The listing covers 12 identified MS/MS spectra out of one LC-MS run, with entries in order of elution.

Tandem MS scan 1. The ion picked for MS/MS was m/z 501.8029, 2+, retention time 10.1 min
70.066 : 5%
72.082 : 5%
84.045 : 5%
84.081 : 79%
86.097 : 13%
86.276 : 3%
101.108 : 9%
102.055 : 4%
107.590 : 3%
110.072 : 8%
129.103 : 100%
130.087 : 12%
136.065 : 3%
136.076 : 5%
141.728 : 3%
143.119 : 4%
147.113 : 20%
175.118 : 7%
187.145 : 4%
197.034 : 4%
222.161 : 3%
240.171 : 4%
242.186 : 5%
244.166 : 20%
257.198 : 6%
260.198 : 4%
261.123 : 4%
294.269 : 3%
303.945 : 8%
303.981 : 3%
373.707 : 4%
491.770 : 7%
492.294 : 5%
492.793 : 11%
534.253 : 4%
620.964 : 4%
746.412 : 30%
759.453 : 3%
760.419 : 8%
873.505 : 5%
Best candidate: KKPYLEPK, very likely, 85%
Mods: none | Mass error: +0.3 ppm | Taxon: Mus musculus | Stretches of unproven order: P3-E6
Identified fragments:
70.066 : 5% (P immonium)
72.082 : 5% (none)
84.045 : 5% (E-H2O immonium)
84.081 : 79% (K-NH3 immonium)
86.097 : 13% (L/I immonium)
86.276 : 3% (none)
101.108 : 9% (a1)
102.055 : 4% (E immonium)
107.590 : 3% (none)
110.072 : 8% (none)
129.103 : 100% (y1-H2O)
130.087 : 12% (y1-NH3)
136.065 : 3% (none)
136.076 : 5% (Y immonium)
141.728 : 3% (none)
143.119 : 4% (none)
147.113 : 20% (y1)
175.118 : 7% (none)
187.145 : 4% (none)
197.034 : 4% (none)
222.161 : 3% (none)
240.171 : 4% (b2-NH3)
242.186 : 5% (none)
244.166 : 20% (y2)
257.198 : 6% (b2)
260.198 : 4% (none)
261.123 : 4% (none)
294.269 : 3% (none)
303.945 : 8% (none)
303.981 : 3% (none)
373.707 : 4% (y6++)
491.770 : 7% (none)
492.294 : 5% (none)
492.793 : 11% (parent-H2O++)
534.253 : 4% (none)
620.964 : 4% (none)
746.412 : 30% (y6)
759.453 : 3% (none)
760.419 : 8% (none)
873.505 : 5% (none)

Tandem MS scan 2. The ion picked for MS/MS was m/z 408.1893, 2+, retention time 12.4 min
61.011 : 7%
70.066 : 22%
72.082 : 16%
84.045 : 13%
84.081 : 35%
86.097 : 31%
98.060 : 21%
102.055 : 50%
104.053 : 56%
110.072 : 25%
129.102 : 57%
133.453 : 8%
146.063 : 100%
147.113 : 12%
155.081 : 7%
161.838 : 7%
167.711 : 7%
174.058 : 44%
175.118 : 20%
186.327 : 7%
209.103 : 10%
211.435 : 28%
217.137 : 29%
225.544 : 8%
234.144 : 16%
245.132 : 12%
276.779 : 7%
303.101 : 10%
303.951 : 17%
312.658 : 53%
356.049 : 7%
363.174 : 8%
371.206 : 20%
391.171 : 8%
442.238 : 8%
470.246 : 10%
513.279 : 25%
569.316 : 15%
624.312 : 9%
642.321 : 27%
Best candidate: (ac)-MEAAHSK, near certain, 99%
Mods: acetylation on the N-terminus | Mass error: -0.4 ppm | Taxon: Mus musculus | Stretches of unproven order: none
Identified fragments:
61.011 : 7% (none)
70.066 : 22% (none)
72.082 : 16% (none)
84.045 : 13% (E-H2O immonium)
84.081 : 35% (K-NH3 immonium)
86.097 : 31% (none)
98.060 : 21% (none)
102.055 : 50% (E immonium)
104.053 : 56% (M immonium)
110.072 : 25% (H immonium)
129.102 : 57% (y1-H2O)
133.453 : 8% (none)
146.063 : 100% (a1)
147.113 : 12% (y1)
155.081 : 7% (none)
161.838 : 7% (none)
167.711 : 7% (none)
174.058 : 44% (b1)
175.118 : 20% (none)
186.327 : 7% (none)
209.103 : 10% (internal AH)
211.435 : 28% (none)
217.137 : 29% (none)
225.544 : 8% (none)
234.144 : 16% (y2)
245.132 : 12% (none)
276.779 : 7% (none)
303.101 : 10% (b2)
303.951 : 17% (none)
312.658 : 53% (y6-H2O++)
356.049 : 7% (none)
363.174 : 8% (none)
371.206 : 20% (y3)
391.171 : 8% (none)
442.238 : 8% (y4)
470.246 : 10% (none)
513.279 : 25% (y5)
569.316 : 15% (none)
624.312 : 9% (y6-H2O)
642.321 : 27% (y6)

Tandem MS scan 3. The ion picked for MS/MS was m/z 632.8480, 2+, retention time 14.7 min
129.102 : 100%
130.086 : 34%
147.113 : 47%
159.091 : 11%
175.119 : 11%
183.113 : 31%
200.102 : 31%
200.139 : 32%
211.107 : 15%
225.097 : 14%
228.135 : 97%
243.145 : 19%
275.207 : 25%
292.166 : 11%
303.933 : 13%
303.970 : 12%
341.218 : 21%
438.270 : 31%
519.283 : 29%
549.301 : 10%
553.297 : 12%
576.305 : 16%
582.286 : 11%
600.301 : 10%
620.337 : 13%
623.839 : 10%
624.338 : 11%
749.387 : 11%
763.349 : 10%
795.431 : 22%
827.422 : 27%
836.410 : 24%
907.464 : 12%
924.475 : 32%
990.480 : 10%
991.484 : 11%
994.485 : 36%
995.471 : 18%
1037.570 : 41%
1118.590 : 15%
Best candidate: LNLENKDYKK, near certain, 99%
Mods: none | Mass error: -0.7 ppm | Taxon: Mus musculus | Stretches of unproven order: N5-K6
Identified fragments:
129.102 : 100% (y1-H2O)
130.086 : 34% (y1-NH3)
147.113 : 47% (y1)
159.091 : 11% (none)
175.119 : 11% (none)
183.113 : 31% (none)
200.102 : 31% (none)
200.139 : 32% (a2)
211.107 : 15% (b2-NH3)
225.097 : 14% (none)
228.135 : 97% (b2)
243.145 : 19% (internal NK)
275.207 : 25% (y2)
292.166 : 11% (internal YK)
303.933 : 13% (none)
303.970 : 12% (none)
341.218 : 21% (b3)
438.270 : 31% (y3)
519.283 : 29% (y8++)
549.301 : 10% (none)
553.297 : 12% (y4)
576.305 : 16% (y9++)
582.286 : 11% (none)
600.301 : 10% (none)
620.337 : 13% (none)
623.839 : 10% (parent-H2O++)
624.338 : 11% (parent-NH3++)
749.387 : 11% (none)
763.349 : 10% (none)
795.431 : 22% (y6)
827.422 : 27% (b7)
836.410 : 24% (none)
907.464 : 12% (none)
924.475 : 32% (y7)
990.480 : 10% (b8)
991.484 : 11% (b8 M+1)
994.485 : 36% (none)
995.471 : 18% (none)
1037.570 : 41% (y8)
1118.590 : 15% (b9)

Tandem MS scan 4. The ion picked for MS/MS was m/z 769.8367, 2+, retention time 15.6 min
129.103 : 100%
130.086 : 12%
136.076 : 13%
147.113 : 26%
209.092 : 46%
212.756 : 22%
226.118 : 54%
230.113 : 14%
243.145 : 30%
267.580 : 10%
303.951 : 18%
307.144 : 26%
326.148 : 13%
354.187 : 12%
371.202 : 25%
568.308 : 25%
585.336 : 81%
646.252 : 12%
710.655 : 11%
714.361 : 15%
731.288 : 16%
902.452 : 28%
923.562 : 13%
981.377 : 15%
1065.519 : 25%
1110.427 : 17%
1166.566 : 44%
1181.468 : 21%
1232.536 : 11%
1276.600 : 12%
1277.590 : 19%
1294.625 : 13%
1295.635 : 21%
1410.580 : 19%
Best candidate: KTQAESYC(cam)YTC(cam)K, near certain, 99%
Mods: carbamidomethylation on C8 and carbamidomethylation on C11 | Mass error: +3.1 ppm | Taxon: Mus musculus | Stretches of unproven order: T2-Q3, S6-Y7, C8-T10
Identified fragments:
129.103 : 100% (y1-H2O)
130.086 : 12% (y1-NH3)
136.076 : 13% (Y immonium)
147.113 : 26% (y1)
209.092 : 46% (none)
212.756 : 22% (none)
226.118 : 54% (none)
230.113 : 14% (none)
243.145 : 30% (none)
267.580 : 10% (none)
303.951 : 18% (none)
307.144 : 26% (y2)
326.148 : 13% (none)
354.187 : 12% (none)
371.202 : 25% (none)
568.308 : 25% (none)
585.336 : 81% (none)
646.252 : 12% (y10-H2O++)
710.655 : 11% (none)
714.361 : 15% (none)
731.288 : 16% (y5)
902.452 : 28% (none)
923.562 : 13% (none)
981.377 : 15% (y7)
1065.519 : 25% (none)
1110.427 : 17% (y8)
1166.566 : 44% (none)
1181.468 : 21% (y9)
1232.536 : 11% (b10)
1276.600 : 12% (none)
1277.590 : 19% (none)
1294.625 : 13% (none)
1295.635 : 21% (none)
1410.580 : 19% (y11)

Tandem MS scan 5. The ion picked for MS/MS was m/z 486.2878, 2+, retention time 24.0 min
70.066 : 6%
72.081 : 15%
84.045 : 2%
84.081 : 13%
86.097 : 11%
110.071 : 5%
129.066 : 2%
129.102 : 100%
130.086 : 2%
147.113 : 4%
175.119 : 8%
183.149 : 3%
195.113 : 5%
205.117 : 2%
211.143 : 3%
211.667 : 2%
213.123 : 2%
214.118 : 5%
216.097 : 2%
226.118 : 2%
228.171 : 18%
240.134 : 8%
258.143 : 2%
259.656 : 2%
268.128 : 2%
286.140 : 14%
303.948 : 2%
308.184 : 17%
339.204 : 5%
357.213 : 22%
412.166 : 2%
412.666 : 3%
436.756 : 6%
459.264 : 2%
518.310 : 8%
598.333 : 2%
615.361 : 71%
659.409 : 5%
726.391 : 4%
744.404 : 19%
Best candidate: VKEPPVFR, near certain, 99%
Mods: none | Mass error: +1.1 ppm | Taxon: Mus musculus | Stretches of unproven order: P5-F7
Identified fragments:
70.066 : 6% (P immonium)
72.081 : 15% (V immonium)
84.045 : 2% (E-H2O immonium)
84.081 : 13% (K-NH3 immonium)
86.097 : 11% (none)
110.071 : 5% (none)
129.066 : 2% (none)
129.102 : 100% (none)
130.086 : 2% (none)
147.113 : 4% (none)
175.119 : 8% (y1)
183.149 : 3% (none)
195.113 : 5% (internal PP)
205.117 : 2% (none)
211.143 : 3% (b2-NH3)
211.667 : 2% (none)
213.123 : 2% (none)
214.118 : 5% (none)
216.097 : 2% (none)
226.118 : 2% (none)
228.171 : 18% (b2)
240.134 : 8% (internal KE-H2O)
258.143 : 2% (internal KE)
259.656 : 2% (y4++)
268.128 : 2% (none)
286.140 : 14% (none)
303.948 : 2% (none)
308.184 : 17% (y5++)
339.204 : 5% (b3-H2O)
357.213 : 22% (b3)
412.166 : 2% (none)
412.666 : 3% (none)
436.756 : 6% (y7++)
459.264 : 2% (none)
518.310 : 8% (y4)
598.333 : 2% (y5-NH3)
615.361 : 71% (y5)
659.409 : 5% (none)
726.391 : 4% (y6-H2O)
744.404 : 19% (y6)

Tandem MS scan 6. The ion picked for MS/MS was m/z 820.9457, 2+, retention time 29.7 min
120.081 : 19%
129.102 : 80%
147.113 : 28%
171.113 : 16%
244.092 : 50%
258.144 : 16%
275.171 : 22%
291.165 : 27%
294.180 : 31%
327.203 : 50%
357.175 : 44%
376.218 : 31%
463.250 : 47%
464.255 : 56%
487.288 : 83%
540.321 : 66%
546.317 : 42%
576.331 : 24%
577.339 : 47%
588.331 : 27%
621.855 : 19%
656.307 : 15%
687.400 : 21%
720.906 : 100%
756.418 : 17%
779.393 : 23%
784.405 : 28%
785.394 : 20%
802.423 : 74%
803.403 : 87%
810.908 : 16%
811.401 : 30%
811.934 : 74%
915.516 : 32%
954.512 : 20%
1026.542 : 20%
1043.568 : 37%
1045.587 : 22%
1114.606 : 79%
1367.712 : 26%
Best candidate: EAPTKAQIDVTPVGSK, near certain, 99%
Mods: none | Mass error: -0.8 ppm | Taxon: Mus musculus | Stretches of unproven order: P3-T4, P12-V13, G14-S15
Identified fragments:
120.081 : 19% (none)
129.102 : 80% (y1-H2O)
147.113 : 28% (y1)
171.113 : 16% (none)
244.092 : 50% (none)
258.144 : 16% (none)
275.171 : 22% (none)
291.165 : 27% (y3)
294.180 : 31% (none)
327.203 : 50% (internal PTK)
357.175 : 44% (internal QID)
376.218 : 31% (none)
463.250 : 47% (none)
464.255 : 56% (none)
487.288 : 83% (y5)
540.321 : 66% (none)
546.317 : 42% (none)
576.331 : 24% (none)
577.339 : 47% (none)
588.331 : 27% (y6)
621.855 : 19% (y12++)
656.307 : 15% (none)
687.400 : 21% (y7)
720.906 : 100% (y14++)
756.418 : 17% (y15++)
779.393 : 23% (none)
784.405 : 28% (y8-H2O)
785.394 : 20% (y8-NH3)
802.423 : 74% (y8)
803.403 : 87% (none)
810.908 : 16% (none)
811.401 : 30% (none)
811.934 : 74% (parent-H2O++)
915.516 : 32% (y9)
954.512 : 20% (none)
1026.542 : 20% (y10-NH3)
1043.568 : 37% (y10)
1045.587 : 22% (none)
1114.606 : 79% (y11)
1367.712 : 26% (none)

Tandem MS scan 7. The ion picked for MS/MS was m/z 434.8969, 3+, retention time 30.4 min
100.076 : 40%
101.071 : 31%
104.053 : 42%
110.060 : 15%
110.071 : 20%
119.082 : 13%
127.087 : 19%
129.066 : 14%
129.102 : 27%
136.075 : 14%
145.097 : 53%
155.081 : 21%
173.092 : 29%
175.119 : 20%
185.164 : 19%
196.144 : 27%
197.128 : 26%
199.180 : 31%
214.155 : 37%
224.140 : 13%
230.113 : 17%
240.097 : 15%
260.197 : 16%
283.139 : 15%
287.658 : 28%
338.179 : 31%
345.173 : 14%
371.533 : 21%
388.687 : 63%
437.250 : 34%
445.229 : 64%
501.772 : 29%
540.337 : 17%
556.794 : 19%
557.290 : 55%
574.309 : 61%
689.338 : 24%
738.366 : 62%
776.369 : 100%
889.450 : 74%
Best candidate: ATQILSDHVYR, near certain, 99%
Mods: none | Mass error: -3.0 ppm | Taxon: Mus musculus | Stretches of unproven order: A1-T2
Identified fragments:
100.076 : 40% (none)
101.071 : 31% (Q immonium)
104.053 : 42% (none)
110.060 : 15% (none)
110.071 : 20% (H immonium)
119.082 : 13% (none)
127.087 : 19% (none)
129.066 : 14% (none)
129.102 : 27% (none)
136.075 : 14% (Y immonium)
145.097 : 53% (a2)
155.081 : 21% (b2-H2O)
173.092 : 29% (b2)
175.119 : 20% (y1)
185.164 : 19% (none)
196.144 : 27% (none)
197.128 : 26% (none)
199.180 : 31% (none)
214.155 : 37% (none)
224.140 : 13% (none)
230.113 : 17% (internal TQ)
240.097 : 15% (none)
260.197 : 16% (none)
283.139 : 15% (b3-H2O)
287.658 : 28% (y4++)
338.179 : 31% (y2)
345.173 : 14% (y5++)
371.533 : 21% (none)
388.687 : 63% (y6++)
437.250 : 34% (y3)
445.229 : 64% (y7++)
501.772 : 29% (y8++)
540.337 : 17% (none)
556.794 : 19% (y9-H2O++)
557.290 : 55% (none)
574.309 : 61% (y4)
689.338 : 24% (y5)
738.366 : 62% (none)
776.369 : 100% (y6)
889.450 : 74% (y7)

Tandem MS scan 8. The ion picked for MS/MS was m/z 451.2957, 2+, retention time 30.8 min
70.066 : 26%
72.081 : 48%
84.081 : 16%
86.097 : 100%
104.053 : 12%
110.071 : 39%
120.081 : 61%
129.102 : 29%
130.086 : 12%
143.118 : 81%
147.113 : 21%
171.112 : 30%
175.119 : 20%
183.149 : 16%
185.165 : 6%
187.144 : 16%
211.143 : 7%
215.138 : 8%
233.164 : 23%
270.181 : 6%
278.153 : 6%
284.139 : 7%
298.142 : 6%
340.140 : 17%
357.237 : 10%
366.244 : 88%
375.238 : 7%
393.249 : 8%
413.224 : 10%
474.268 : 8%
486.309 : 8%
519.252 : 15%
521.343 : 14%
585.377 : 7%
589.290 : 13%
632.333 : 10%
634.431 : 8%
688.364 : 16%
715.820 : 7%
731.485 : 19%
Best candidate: AVPLKFVK, near certain, 99%
Mods: none | Mass error: -3.1 ppm | Taxon: Mus musculus | Stretches of unproven order: A1-V2, F6-V7
Identified fragments:
70.066 : 26% (P immonium)
72.081 : 48% (V immonium)
84.081 : 16% (K-NH3 immonium)
86.097 : 100% (L/I immonium)
104.053 : 12% (none)
110.071 : 39% (none)
120.081 : 61% (F immonium)
129.102 : 29% (y1-H2O)
130.086 : 12% (y1-NH3)
143.118 : 81% (a2)
147.113 : 21% (y1)
171.112 : 30% (b2)
175.119 : 20% (none)
183.149 : 16% (internal PL-CO)
185.165 : 6% (none)
187.144 : 16% (none)
211.143 : 7% (internal PL)
215.138 : 8% (none)
233.164 : 23% (none)
270.181 : 6% (none)
278.153 : 6% (none)
284.139 : 7% (none)
298.142 : 6% (none)
340.140 : 17% (none)
357.237 : 10% (none)
366.244 : 88% (y6++)
375.238 : 7% (y3-H2O)
393.249 : 8% (y3)
413.224 : 10% (none)
474.268 : 8% (none)
486.309 : 8% (internal PLKF)
519.252 : 15% (none)
521.343 : 14% (y4)
585.377 : 7% (internal PLKFV)
589.290 : 13% (none)
632.333 : 10% (none)
634.431 : 8% (y5)
688.364 : 16% (none)
715.820 : 7% (none)
731.485 : 19% (y6)

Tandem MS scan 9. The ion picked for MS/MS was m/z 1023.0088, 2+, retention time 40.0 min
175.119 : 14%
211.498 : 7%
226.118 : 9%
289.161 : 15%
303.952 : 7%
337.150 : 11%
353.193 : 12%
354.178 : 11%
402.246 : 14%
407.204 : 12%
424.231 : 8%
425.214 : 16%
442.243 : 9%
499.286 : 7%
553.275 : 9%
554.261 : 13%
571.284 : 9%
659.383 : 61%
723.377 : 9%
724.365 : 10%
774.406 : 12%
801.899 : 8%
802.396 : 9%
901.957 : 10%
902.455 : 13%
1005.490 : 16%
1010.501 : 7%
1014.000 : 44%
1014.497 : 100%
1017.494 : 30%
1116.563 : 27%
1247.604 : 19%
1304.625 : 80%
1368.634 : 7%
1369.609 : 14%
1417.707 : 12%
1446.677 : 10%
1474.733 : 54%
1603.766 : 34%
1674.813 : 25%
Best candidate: QNKAEGLGMVNEDGTVINR, near certain, 99%
Mods: none | Mass error: +1.1 ppm | Taxon: Mus musculus | Stretches of unproven order: Q1-N2, N11-E12, G14-V16
Identified fragments:
175.119 : 14% (y1)
211.498 : 7% (none)
226.118 : 9% (none)
289.161 : 15% (y2)
303.952 : 7% (none)
337.150 : 11% (none)
353.193 : 12% (b3-H2O)
354.178 : 11% (b3-NH3)
402.246 : 14% (y3)
407.204 : 12% (none)
424.231 : 8% (b4-H2O)
425.214 : 16% (b4-NH3)
442.243 : 9% (b4)
499.286 : 7% (none)
553.275 : 9% (b5-H2O)
554.261 : 13% (b5-NH3)
571.284 : 9% (b5)
659.383 : 61% (y6)
723.377 : 9% (b7-H2O)
724.365 : 10% (b7-NH3)
774.406 : 12% (y7)
801.899 : 8% (none)
802.396 : 9% (y15++)
901.957 : 10% (y17++)
902.455 : 13% (y17++ M+1)
1005.490 : 16% (none)
1010.501 : 7% (b10-H2O)
1014.000 : 44% (parent-H2O++)
1014.497 : 100% (parent-NH3++)
1017.494 : 30% (y9)
1116.563 : 27% (y10)
1247.604 : 19% (y11)
1304.625 : 80% (y12)
1368.634 : 7% (none)
1369.609 : 14% (b13-NH3)
1417.707 : 12% (y13)
1446.677 : 10% (none)
1474.733 : 54% (y14)
1603.766 : 34% (y15)
1674.813 : 25% (y16)

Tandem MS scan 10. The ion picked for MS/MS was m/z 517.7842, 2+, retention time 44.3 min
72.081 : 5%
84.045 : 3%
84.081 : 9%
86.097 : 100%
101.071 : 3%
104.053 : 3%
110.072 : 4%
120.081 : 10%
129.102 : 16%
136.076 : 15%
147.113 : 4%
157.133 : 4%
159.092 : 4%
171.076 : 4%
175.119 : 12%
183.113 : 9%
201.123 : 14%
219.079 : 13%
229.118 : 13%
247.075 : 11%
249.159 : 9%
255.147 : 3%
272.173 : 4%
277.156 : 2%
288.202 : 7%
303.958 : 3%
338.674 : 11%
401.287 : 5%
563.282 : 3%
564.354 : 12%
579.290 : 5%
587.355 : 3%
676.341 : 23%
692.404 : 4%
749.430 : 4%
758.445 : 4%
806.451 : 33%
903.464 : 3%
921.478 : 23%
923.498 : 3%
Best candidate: IDGGQYILR, near certain, 99%
Mods: none | Mass error: -1.7 ppm | Taxon: Mus musculus | Stretches of unproven order: none
Identified fragments:
72.081 : 5% (none)
84.045 : 3% (Q-NH3 immonium)
84.081 : 9% (none)
86.097 : 100% (L/I immonium)
101.071 : 3% (Q immonium)
104.053 : 3% (none)
110.072 : 4% (none)
120.081 : 10% (none)
129.102 : 16% (none)
136.076 : 15% (Y immonium)
147.113 : 4% (none)
157.133 : 4% (none)
159.092 : 4% (none)
171.076 : 4% (none)
175.119 : 12% (y1)
183.113 : 9% (none)
201.123 : 14% (a2)
219.079 : 13% (none)
229.118 : 13% (b2)
247.075 : 11% (none)
249.159 : 9% (internal YI-CO)
255.147 : 3% (none)
272.173 : 4% (none)
277.156 : 2% (internal YI)
288.202 : 7% (y2)
303.958 : 3% (none)
338.674 : 11% (none)
401.287 : 5% (y3)
563.282 : 3% (none)
564.354 : 12% (y4)
579.290 : 5% (none)
587.355 : 3% (none)
676.341 : 23% (none)
692.404 : 4% (y5)
749.430 : 4% (y6)
758.445 : 4% (none)
806.451 : 33% (y7)
903.464 : 3% (y8-H2O)
921.478 : 23% (y8)
923.498 : 3% (none)

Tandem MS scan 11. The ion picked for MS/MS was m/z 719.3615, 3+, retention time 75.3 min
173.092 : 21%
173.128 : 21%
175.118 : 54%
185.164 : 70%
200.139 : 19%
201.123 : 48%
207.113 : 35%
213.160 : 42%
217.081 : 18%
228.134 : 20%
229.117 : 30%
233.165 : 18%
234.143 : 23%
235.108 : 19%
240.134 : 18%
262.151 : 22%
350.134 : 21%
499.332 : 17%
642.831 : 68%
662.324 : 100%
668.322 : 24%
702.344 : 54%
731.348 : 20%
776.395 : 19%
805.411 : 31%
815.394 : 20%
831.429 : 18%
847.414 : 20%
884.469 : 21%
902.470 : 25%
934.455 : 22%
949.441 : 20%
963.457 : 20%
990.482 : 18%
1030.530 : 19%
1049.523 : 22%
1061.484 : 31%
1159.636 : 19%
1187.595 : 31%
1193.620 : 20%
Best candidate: AYDLQSDAVYKADLEWLR, very likely, 90%
Mods: none | Mass error: +1.9 ppm | Taxon: Mus musculus | Stretches of unproven order: A1-Y2, L4-V9, Y10-K11, D13-L17
Identified fragments:
173.092 : 21% (none)
173.128 : 21% (none)
175.118 : 54% (y1)
185.164 : 70% (none)
200.139 : 19% (none)
201.123 : 48% (none)
207.113 : 35% (a2)
213.160 : 42% (none)
217.081 : 18% (none)
228.134 : 20% (none)
229.117 : 30% (none)
233.165 : 18% (none)
234.143 : 23% (none)
235.108 : 19% (b2)
240.134 : 18% (none)
262.151 : 22% (none)
350.134 : 21% (b3)
499.332 : 17% (none)
642.831 : 68% (none)
662.324 : 100% (none)
668.322 : 24% (none)
702.344 : 54% (none)
731.348 : 20% (none)
776.395 : 19% (none)
805.411 : 31% (none)
815.394 : 20% (none)
831.429 : 18% (y6)
847.414 : 20% (none)
884.469 : 21% (y7-H2O)
902.470 : 25% (y7)
934.455 : 22% (none)
949.441 : 20% (none)
963.457 : 20% (b9)
990.482 : 18% (none)
1030.530 : 19% (none)
1049.523 : 22% (none)
1061.484 : 31% (none)
1159.636 : 19% (none)
1187.595 : 31% (none)
1193.620 : 20% (y9)

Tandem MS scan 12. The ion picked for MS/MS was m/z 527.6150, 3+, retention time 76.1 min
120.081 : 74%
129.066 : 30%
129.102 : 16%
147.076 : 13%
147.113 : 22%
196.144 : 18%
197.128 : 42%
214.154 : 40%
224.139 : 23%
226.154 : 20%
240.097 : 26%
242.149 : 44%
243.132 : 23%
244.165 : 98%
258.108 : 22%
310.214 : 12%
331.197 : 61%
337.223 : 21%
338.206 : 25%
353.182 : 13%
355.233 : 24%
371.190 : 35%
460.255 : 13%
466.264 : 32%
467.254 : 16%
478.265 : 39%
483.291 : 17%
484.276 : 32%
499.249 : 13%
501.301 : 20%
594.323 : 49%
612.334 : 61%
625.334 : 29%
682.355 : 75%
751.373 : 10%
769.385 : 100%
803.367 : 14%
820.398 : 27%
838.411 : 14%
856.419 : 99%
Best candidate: QIIEQLSSGFFSPK, near certain, 99%
Mods: none | Mass error: -0.9 ppm | Stretches of unproven order: Q1-I2
Identified fragments:
120.081 : 74% (F immonium)
129.066 : 30% (none)
129.102 : 16% (y1-H2O)
147.076 : 13% (none)
147.113 : 22% (y1)
196.144 : 18% (none)
197.128 : 42% (none)
214.154 : 40% (a2)
224.139 : 23% (b2-H2O)
226.154 : 20% (y2-H2O)
240.097 : 26% (internal EQ-H2O)
242.149 : 44% (b2)
243.132 : 23% (internal IE)
244.165 : 98% (y2)
258.108 : 22% (internal EQ)
310.214 : 12% (none)
331.197 : 61% (y3)
337.223 : 21% (b3-H2O)
338.206 : 25% (b3-NH3)
353.182 : 13% (internal IEQ-H2O)
355.233 : 24% (b3)
371.190 : 35% (internal IEQ)
460.255 : 13% (y4-H2O)
466.264 : 32% (b4-H2O)
467.254 : 16% (b4-NH3)
478.265 : 39% (y4)
483.291 : 17% (none)
484.276 : 32% (b4)
499.249 : 13% (none)
501.301 : 20% (none)
594.323 : 49% (b5-H2O)
612.334 : 61% (b5)
625.334 : 29% (y5)
682.355 : 75% (y6)
751.373 : 10% (y7-H2O)
769.385 : 100% (y7)
803.367 : 14% (none)
820.398 : 27% (none)
838.411 : 14% (y8-H2O)
856.419 : 99% (y8)

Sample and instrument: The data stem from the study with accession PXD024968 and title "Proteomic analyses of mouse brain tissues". The material is from Mus musculus. Proteolytic enzyme: trypsin. These are HCD spectra acquired on Q Exactive HF.